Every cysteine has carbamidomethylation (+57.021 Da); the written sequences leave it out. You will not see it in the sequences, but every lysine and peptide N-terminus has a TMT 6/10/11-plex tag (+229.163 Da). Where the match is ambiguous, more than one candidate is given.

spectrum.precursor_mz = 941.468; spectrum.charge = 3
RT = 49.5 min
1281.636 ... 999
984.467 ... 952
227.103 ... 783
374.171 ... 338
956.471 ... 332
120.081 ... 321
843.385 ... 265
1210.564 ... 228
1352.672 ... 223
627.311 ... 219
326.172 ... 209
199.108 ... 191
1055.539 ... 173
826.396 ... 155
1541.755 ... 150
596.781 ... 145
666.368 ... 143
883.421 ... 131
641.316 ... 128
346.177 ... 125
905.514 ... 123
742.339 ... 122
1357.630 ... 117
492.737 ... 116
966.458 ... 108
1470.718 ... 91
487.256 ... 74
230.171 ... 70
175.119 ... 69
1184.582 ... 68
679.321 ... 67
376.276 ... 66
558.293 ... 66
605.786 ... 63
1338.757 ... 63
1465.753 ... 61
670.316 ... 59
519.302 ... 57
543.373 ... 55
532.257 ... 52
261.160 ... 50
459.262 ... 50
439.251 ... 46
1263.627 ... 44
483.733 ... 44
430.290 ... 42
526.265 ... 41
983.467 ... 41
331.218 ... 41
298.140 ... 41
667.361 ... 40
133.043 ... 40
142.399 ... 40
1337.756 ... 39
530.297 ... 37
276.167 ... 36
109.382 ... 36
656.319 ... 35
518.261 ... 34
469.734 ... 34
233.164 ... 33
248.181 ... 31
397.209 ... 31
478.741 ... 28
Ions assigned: y1+ +R 175.119 | y2+ +T 276.167 | y4+ +SY 526.265 | y5+ +T 627.311 | y6+ +D 742.339 | y7+ +T 843.385 | y8+ +L 956.471 | y8++ 478.741 | y9+ +V 1055.539 | y10+ +E 1184.582 | y11+ +P 1281.636 | y11++ 641.316 | y12+ +A 1352.672 | y13+ +L 1465.753 | b1+ +T 331.218 | b3+ +ST 519.302 | b4+ +F 666.368 | b5+ +C 826.396 | b6+ +G 883.421 | b7+ +T 984.467 | b9+ +PE 1210.564 | b10+ +F 1357.630 | b11+ +L 1470.718 | b12+ +A 1541.755 | y8-H2O++ 469.734 | y11-H2O+ 1263.627 | b7-H2O+ 966.458 | internal-TP 199.108 | internal-PE 227.103 | internal-FL-CO 233.164 | internal-FL 261.160 | internal-APE 298.140 | internal-PEV 326.172 | internal-PEF 374.171 | internal-APEV 397.209 | internal-PEFL 487.256 | internal-PEFLA 558.293 | Imm-F 120.081 | Imm-C(cam) 133.043 | tag ion 230.171
Best match: TSTFCGTPEFLAPEVLTDTSYTR
Est. probability: 99%
Formula: C122[13C]4H193N28[15N]O42S
Backbone bonds with an ion: 19 of 22
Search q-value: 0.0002
Taxon: Rattus norvegicus
Measured neutral mass: 2821.382 Da
Stretches of unproven order: S2-T3, P8-E9, S20-Y21

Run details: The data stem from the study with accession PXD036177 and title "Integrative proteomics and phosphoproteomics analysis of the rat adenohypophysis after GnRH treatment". The sample material stems from Rattus norvegicus. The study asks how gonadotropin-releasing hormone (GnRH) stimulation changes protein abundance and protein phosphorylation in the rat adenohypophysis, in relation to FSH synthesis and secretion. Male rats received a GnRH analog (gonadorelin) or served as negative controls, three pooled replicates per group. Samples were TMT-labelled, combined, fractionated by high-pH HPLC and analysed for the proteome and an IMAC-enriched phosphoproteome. The sample: material: adenohypophysis; multiplexed conditions: negative control and GnRH (gonadorelin) treated. Digest: trypsin. Fragment spectra were generated by HCD and measured on Q Exactive HF.